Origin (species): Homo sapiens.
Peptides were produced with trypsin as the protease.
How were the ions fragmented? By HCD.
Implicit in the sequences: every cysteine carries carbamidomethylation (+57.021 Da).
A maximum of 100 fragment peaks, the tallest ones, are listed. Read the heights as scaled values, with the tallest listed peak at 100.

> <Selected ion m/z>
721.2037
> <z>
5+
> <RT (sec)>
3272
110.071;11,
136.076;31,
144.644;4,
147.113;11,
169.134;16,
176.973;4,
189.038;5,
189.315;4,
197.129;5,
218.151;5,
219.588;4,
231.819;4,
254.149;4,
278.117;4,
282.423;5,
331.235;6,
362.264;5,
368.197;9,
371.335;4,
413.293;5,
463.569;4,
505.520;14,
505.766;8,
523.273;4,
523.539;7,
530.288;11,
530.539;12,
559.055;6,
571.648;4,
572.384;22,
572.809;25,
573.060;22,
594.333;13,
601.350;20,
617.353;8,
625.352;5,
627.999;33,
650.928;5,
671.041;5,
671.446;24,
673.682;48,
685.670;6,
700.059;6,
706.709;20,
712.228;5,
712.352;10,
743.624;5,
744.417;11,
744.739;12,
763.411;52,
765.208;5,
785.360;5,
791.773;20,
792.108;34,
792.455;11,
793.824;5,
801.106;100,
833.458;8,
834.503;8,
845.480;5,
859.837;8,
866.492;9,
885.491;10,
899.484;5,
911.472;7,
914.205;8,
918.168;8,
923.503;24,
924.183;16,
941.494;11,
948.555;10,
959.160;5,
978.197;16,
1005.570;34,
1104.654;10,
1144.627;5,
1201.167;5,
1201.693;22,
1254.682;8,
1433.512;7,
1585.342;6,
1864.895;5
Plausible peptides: {"ISHNTRRFRFGLPSPDHVLGLPVGNYVQLLAK": "90%"}
Chemical formula: C165H261N49O42; Intensity explained: 57%; From protein: NADH-cytochrome b5 reductase 2 (CYB5R2, Q6BCY4); Position in protein: 28-59; Order not shown by the fragments: I1-D16, Q28-L29
Interpreted peaks: y1 +K = 147.113; y2 +A = 218.151; y3 +L = 331.235; y5 +QL = 572.384; y6 +V = 671.446; y7 +Y = 834.503; y8 +N = 948.555; y9 +G = 1005.570; y10 +V = 1104.654; y11 +P = 1201.693; y11 2+ = 601.350; b16 2+ = 941.494; b16 3+ = 627.999; b17 3+ +H = 673.682; b18 3+ +V = 706.709; b19 3+ +L = 744.417; b20 2+ +G = 1144.627; b20 3+ = 763.411; b21 2+ +L = 1201.167; b21 3+ = 801.106; b22 3+ +P = 833.458; b23 3+ +V = 866.492; b24 3+ +G = 885.491; b25 3+ +N = 923.503; internal-PV-CO = 169.134; internal-PV = 197.129; internal-PVG = 254.149; imm H = 110.071; imm Y = 136.076